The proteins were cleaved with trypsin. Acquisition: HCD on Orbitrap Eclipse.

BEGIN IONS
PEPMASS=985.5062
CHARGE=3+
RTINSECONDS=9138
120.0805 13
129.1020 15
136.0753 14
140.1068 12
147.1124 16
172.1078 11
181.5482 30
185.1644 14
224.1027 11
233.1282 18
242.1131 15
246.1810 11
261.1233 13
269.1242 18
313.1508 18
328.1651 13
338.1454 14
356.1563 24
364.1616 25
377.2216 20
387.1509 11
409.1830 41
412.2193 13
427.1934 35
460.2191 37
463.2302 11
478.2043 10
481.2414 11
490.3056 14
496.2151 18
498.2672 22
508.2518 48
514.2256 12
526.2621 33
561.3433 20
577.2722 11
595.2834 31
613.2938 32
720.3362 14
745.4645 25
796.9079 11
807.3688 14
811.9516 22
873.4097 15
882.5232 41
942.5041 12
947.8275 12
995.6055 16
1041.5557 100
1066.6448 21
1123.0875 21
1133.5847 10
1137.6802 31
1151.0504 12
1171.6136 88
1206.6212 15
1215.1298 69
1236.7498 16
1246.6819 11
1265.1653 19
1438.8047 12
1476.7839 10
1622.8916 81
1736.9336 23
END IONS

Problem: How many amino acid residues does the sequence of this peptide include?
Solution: Residue count: 29.

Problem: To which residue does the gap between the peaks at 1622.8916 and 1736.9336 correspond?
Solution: The interval measures 114.0420 and matches asparagine (N), residue mass 114.0429.

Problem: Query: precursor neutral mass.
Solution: Neutral mass: 2953.497 Da; formula: (m/z − 1.00728) × 3.

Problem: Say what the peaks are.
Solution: y(19)^2 1041.56, y(21)^2 1171.61, y(15) 1622.89, y(22)^2 1215.13, b(7)-H2O 508.25, b(6)-H2O 409.18, y(7) 882.52, PTFN internal 460.22, b(6) 427.19, b(7) 526.26, b(8) 613.29, y(10) 1137.68, b(8)-H2O 595.28, y(6) 745.46, b(5) 356.16, y(16) 1736.93, a(7) 498.27, y(15)^2 811.95, y(9) 1066.64, y(20)^2 1123.09, y(3) 377.22, y(5) 561.34, PGSA internal 313.15, b(4) 269.12, PY-CO internal 233.13, y(11) 1236.75, y(1) 147.11, y(8) 995.61, PGS internal 242.11, b(10) 873.41, y(1)-H2O 129.10, y(22)-NH3^2 1206.62, imm. Y 136.08, PYPTFN internal 720.34, y(4) 490.31, b(5)-H2O 338.15, PY internal 261.12, PGSAV internal 412.22, imm. F 120.08, y(13) 1438.80, y(17)^2 942.50, y(2) 246.18, PSSD internal 387.15, PGS-H2O internal 224.10

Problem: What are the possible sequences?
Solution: GGPGSAVSPYPTFNPSSDVAALHK(+56.03)AIMVK
Assignment confidence: fairly high, 90%